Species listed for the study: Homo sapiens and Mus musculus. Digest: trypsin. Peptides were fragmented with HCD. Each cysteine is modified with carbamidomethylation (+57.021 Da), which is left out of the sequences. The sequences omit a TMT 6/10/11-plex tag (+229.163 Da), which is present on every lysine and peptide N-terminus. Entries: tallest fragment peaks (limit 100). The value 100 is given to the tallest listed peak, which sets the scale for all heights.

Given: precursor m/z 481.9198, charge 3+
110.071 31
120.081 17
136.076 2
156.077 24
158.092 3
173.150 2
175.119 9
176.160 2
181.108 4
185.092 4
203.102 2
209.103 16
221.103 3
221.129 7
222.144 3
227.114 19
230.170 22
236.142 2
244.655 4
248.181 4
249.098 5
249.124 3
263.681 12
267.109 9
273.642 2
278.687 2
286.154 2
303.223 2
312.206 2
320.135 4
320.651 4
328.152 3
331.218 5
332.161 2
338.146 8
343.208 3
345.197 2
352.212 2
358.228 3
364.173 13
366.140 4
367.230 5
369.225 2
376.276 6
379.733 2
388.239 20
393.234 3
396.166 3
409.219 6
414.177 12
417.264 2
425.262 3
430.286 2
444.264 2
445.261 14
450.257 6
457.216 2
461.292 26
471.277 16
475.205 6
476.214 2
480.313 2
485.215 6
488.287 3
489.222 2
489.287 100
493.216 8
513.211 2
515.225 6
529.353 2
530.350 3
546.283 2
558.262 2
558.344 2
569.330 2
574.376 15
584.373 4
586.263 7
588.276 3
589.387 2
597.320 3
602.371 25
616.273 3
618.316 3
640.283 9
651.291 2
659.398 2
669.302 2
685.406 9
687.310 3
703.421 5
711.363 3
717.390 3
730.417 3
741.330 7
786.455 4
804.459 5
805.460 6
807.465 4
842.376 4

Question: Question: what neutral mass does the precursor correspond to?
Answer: First m/z − 1.00728, then × 3: 1442.738 Da.

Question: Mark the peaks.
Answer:
156.077	y_1 +H
227.114	y_2 +A
364.173	y_3 +H
493.216	y_4 +E
640.283	y_5 +F
741.330	y_6 +T
842.376	y_7 +T
331.218	b_1 +T
388.239	b_2 +G
489.287	b_3 +T
602.371	b_4 +I
703.421	b_5 +T
804.459	b_6 +T
209.103	y_2-18
475.205	y_4-18
471.277	b_3-18
685.406	b_5-18
786.455	b_6-18
303.223	a_1
461.292	a_3
574.376	a_4
185.092	int. TT-18
203.102	int. TT
221.129	int. TF-28
249.098	int. EH-18
249.124	int. TF
267.109	int. EH
320.135	int. EHA-18
338.146	int. EHA
396.166	int. FEH-18
414.177	int. FEH
485.215	int. FEHA
515.225	int. TFEH
110.071	imm. H
120.081	imm. F
230.170	tag ion

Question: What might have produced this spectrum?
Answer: TGTITTFEHAH
ID confidence: confident
Lower-ranked matches: n/a

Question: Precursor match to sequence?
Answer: Referenced to the computed m/z of 481.9192, the error is +1.3 ppm.

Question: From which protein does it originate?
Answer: Elongation factor 2 (EEF2, P13639, Homo sapiens), residues 482 to 492 (other genes whose proteins hold it: 1).